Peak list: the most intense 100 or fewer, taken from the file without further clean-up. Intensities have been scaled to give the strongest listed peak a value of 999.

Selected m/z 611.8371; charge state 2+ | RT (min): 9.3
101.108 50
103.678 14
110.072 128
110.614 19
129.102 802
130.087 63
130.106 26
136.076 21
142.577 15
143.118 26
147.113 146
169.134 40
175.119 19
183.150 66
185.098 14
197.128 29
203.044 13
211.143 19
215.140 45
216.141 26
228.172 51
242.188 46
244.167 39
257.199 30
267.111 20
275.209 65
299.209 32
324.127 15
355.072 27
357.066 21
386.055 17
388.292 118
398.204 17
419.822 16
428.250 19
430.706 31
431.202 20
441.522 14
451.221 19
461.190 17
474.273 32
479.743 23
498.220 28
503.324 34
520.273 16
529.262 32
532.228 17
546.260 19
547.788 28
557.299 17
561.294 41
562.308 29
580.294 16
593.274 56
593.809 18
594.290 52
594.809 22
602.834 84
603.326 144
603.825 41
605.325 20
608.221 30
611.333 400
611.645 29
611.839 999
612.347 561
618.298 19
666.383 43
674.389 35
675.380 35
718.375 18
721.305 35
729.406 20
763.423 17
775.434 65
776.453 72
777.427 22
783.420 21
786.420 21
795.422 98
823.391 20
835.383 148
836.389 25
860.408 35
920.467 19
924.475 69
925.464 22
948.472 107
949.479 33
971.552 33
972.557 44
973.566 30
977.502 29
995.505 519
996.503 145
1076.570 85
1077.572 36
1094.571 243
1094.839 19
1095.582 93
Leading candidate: KVAEEYDLKK
Confidence: 0.99
Molecular formula: C55H91N13O18; Calculated monoisotopic mass: 1221.6605 Da; Mass error: -0.7 ppm; Intensity explained: 62%; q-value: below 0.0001; Protein: Conserved hypothetical archaeal protein (MMP0454, Q6M019); Position in protein: 90-99
Ion assignments: 611.84 is precursor++, 129.10 is y(1)-H2O+, 995.51 is y(8)+, 1094.57 is y(9)+, 835.38 is b(7)+, 147.11 is y(1)+, 996.50 is y(8)+ 13C, 603.33 is precursor-NH3++, 388.29 is y(3)+, 948.47 is b(8)+, 795.42 is y(6)+, 1095.58 is y(9)+ 13C, 1076.57 is b(9)+, 602.83 is precursor-H2O++, 924.48 is y(7)+, 275.21 is y(2)+, 130.09 is y(1)-NH3+, 228.17 is b(2)+, 101.11 is a(1)+, 242.19 is internal LK, 666.38 is y(5)+, 603.83 is precursor-NH3++ 13C, 1077.57 is b(9)+ 13C, 503.32 is y(4)+, 949.48 is b(8)+ 13C, 299.21 is b(3)+, 257.20 is y(2)-H2O+, 977.50 is y(8)-H2O+, 547.79 is y(9)++, 130.11 is y(1)-H2O+ 13C, 836.39 is b(7)+ 13C, 777.43 is y(6)-H2O+, 136.08 is imm Y, 428.25 is b(4)+, 211.14 is b(2)-NH3+, 557.30 is b(5)+

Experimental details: Species listed for the study: Nitratidesulfovibrio vulgaris str. Hildenborough and Methanococcus maripaludis S2. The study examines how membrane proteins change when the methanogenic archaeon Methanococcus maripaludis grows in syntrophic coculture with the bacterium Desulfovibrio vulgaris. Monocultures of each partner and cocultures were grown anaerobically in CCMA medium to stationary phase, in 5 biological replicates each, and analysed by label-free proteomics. Sample details: treatment: monoculture; material: whole cells; medium: CCMA medium, anaerobic, 37 °C; time: stationary phase. Proteolysis: trypsin. Fragment spectra were generated by HCD and measured on Orbitrap Exploris 480.